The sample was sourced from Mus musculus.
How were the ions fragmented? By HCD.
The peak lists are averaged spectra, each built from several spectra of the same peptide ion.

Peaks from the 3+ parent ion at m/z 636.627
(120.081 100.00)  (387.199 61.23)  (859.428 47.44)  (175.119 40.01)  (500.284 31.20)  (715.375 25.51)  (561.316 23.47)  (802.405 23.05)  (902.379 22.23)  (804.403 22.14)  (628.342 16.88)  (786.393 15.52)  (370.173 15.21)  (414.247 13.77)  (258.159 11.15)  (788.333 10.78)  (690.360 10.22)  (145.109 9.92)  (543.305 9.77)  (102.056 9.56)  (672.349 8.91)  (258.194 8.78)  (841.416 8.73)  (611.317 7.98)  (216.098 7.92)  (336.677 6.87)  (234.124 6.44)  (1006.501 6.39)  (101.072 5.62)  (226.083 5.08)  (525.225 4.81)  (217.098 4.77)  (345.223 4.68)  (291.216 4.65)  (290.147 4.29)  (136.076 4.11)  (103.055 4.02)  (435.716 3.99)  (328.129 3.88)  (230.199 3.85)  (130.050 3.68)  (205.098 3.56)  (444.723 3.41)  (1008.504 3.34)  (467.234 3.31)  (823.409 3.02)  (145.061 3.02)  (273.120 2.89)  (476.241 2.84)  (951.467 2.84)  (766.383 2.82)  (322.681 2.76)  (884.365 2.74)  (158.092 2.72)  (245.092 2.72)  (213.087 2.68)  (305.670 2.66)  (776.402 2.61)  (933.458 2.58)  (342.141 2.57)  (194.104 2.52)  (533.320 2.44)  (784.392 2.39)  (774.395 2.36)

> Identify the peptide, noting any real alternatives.
[iTRAQ4plex]-ISS[Phospho]FENFGSSQLPDR
Estimated confidence: 0.95

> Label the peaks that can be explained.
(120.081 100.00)[immonium F]  (387.199 61.23)[y3]  (859.428 47.44)[y8]  (175.119 40.01)[y1]  (500.284 31.20)[y4]  (715.375 25.51)[y6]  (561.316 23.47)[b4-H3PO4]  (802.405 23.05)[y7]  (902.379 22.23)[b6]  (804.403 22.14)[b6-H3PO4]  (628.342 16.88)[y5]  (786.393 15.52)[?]  (370.173 15.21)[y3-NH3]  (414.247 13.77)[b3-H3PO4]  (258.159 11.15)[?]  (788.333 10.78)[b5]  (690.360 10.22)[b5-H3PO4]  (145.109 9.92)[tag ion]  (543.305 9.77)[?]  (102.056 9.56)[immonium E]  (672.349 8.91)[?]  (258.194 8.78)[b1]  (841.416 8.73)[y8-H2O]  (611.317 7.98)[y5-NH3]  (216.098 7.92)[internal SQ]  (336.677 6.87)[?]  (234.124 6.44)[?]  (1006.501 6.39)[y9]  (101.072 5.62)[immonium Q]  (226.083 5.08)[?]  (525.225 4.81)[?]  (217.098 4.77)[?]  (345.223 4.68)[b2]  (291.216 4.65)[?]  (290.147 4.29)[y2]  (136.076 4.11)[?]  (103.055 4.02)[?]  (435.716 3.99)[?]  (328.129 3.88)[?]  (230.199 3.85)[a1]  (130.050 3.68)[?]  (205.098 3.56)[internal FG]  (444.723 3.41)[?]  (1008.504 3.34)[?]  (467.234 3.31)[?]  (823.409 3.02)[?]  (145.061 3.02)[internal GS]  (273.120 2.89)[y2-NH3]  (476.241 2.84)[?]  (951.467 2.84)[b7-H3PO4]  (766.383 2.82)[?]  (322.681 2.76)[?]  (884.365 2.74)[b6-H2O]  (158.092 2.72)[y1-NH3]  (245.092 2.72)[?]  (213.087 2.68)[internal PD]  (305.670 2.66)[y5-H2O++]  (776.402 2.61)[?]  (933.458 2.58)[?]  (342.141 2.57)[?]  (194.104 2.52)[y3++]  (533.320 2.44)[?]  (784.392 2.39)[y7-H2O]  (774.395 2.36)[?]